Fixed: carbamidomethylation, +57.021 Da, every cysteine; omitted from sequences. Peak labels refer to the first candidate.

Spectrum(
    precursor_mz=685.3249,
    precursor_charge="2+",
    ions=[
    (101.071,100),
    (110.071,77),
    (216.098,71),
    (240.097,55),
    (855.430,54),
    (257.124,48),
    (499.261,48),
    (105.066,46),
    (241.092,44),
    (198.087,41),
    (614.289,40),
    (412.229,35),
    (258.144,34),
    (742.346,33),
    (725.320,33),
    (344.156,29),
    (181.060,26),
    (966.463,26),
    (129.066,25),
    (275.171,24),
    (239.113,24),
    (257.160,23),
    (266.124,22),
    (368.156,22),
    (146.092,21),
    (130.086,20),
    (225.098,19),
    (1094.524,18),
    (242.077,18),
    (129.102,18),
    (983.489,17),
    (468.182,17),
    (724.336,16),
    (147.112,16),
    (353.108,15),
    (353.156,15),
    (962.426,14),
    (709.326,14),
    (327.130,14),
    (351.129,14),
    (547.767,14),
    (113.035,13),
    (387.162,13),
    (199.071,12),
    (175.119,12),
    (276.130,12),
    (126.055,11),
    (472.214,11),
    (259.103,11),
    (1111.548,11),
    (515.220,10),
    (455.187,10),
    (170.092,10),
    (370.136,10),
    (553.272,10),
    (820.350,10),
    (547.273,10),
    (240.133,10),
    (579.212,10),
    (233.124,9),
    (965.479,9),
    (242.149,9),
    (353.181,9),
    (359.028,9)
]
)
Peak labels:
147.112,y1 +K
275.171,y2 +Q
412.229,y3 +H
499.261,y4 +S
614.289,y5 +D
742.346,y6 +Q
855.430,y7 +L
983.489,y8 +Q
1111.548,y9 +Q
259.103,b2 +(+43.01)-SQ
387.162,b3 +Q
515.220,b4 +Q
129.102,y1-H2O
130.086,y1-NH3
257.160,y2-H2O
258.144,y2-NH3
724.336,y6-H2O
725.320,y6-NH3
965.479,y8-H2O
966.463,y8-NH3
1094.524,y9-NH3
547.273,y9-H2O^2
547.767,y9-NH3^2
241.092,b2-H2O
242.077,b2-NH3
370.136,b3-NH3
225.098,internal-SH
242.149,internal-QL
257.124,internal-QQ
266.124,internal-HQ
353.156,internal-SHQ
468.182,internal-QDSH
101.071,imm Q
110.071,imm H
Peptide call: (+43.01)-SQQQLQDSHQK, probability 0.90
Mods: carbamylation on the N-terminus
Explained intensity: 61%
Precursor neutral mass: 1368.635 Da
Order not shown by the fragments: S1-Q2

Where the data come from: Cleaved with trypsin.